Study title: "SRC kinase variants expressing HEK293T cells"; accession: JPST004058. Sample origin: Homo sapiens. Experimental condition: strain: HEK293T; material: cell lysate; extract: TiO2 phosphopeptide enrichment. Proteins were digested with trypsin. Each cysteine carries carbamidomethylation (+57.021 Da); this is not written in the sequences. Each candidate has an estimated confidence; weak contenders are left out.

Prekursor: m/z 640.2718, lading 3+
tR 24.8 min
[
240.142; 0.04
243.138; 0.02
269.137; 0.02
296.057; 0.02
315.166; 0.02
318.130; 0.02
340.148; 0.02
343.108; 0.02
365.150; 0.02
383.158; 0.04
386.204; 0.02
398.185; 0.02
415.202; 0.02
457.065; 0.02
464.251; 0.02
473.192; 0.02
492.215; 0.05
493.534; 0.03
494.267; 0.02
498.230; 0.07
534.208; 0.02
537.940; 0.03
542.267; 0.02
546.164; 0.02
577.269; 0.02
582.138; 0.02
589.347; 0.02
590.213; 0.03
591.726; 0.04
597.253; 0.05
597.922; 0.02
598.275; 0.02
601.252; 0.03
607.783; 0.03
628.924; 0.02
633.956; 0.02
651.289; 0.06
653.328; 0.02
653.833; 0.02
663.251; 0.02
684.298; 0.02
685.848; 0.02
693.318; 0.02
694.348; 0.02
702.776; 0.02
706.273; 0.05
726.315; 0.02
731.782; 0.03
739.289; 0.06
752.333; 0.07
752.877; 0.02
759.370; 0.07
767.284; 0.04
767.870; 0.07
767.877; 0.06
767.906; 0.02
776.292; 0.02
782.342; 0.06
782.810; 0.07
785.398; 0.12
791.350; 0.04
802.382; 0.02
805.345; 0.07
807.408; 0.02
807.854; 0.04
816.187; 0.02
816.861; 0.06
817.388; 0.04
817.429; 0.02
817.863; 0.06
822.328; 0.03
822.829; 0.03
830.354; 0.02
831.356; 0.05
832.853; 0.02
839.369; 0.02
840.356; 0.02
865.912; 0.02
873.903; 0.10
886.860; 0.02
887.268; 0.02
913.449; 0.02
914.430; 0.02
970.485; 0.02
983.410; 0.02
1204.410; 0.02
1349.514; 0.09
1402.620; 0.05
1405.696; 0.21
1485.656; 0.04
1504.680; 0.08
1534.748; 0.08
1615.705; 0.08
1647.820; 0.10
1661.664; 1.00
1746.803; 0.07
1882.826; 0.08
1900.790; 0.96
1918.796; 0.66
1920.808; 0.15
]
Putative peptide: EKPSQGIY(ph)MVY(ph)CRK (99%)
Modified residues: phosphorylation on Y8 and phosphorylation on Y11
Formula: C77H125N21O28P2S2
Calculated monoisotopic mass: 1917.7920 Da
Error: +0.8 ppm
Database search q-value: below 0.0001
Organism: Homo sapiens
Neutral mass: 1917.794 Da
Residues the ladder does not order: G6-I7, Y11-R13
Annotated peaks:
1661.664 y12+
1918.796 precursor+
1349.514 y9+
782.810 y11++
805.345 y5+
739.289 y10++
492.215 b8++
597.253 y13+++
706.273 y4+
822.829 y12-NH3++
590.213 y7++
822.328 y12-H2O++
886.860 b13++
386.204 int(SQGI)
598.275 b10-H2O++
983.410 b8+